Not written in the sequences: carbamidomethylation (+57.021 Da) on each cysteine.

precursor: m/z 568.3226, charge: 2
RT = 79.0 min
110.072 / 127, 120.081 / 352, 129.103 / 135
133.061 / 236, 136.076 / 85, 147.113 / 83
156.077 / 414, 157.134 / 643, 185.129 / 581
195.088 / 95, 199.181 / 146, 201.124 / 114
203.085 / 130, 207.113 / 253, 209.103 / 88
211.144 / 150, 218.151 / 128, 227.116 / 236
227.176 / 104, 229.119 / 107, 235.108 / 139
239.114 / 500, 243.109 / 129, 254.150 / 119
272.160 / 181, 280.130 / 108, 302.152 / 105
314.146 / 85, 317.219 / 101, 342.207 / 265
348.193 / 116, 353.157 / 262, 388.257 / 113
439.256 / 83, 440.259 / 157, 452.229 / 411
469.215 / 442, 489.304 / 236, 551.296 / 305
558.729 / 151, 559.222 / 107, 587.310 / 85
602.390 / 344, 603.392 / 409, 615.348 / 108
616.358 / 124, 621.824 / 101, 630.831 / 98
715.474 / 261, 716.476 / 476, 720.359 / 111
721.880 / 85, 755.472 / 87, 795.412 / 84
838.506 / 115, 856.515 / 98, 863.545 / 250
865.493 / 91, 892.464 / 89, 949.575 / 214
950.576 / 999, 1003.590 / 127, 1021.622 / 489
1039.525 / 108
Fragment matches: 133.061 = y1 +N, 280.130 = y2 +F, 755.472 = b7, 856.515 = b8 +T, 1003.590 = b9 +F, 838.506 = b8-H2O, 120.081 = imm. F
Peptide matches:
- KLDITLATFN (long shot, 30%)

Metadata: This one is from Moorella thermoacetica ATCC 39073. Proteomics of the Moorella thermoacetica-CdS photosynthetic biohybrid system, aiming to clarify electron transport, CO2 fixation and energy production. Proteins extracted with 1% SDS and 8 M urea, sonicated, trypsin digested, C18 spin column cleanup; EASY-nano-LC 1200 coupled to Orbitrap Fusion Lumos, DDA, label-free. Digestion enzyme: trypsin. The fragmentation method was HCD, and the measurements were made on Orbitrap Fusion Lumos.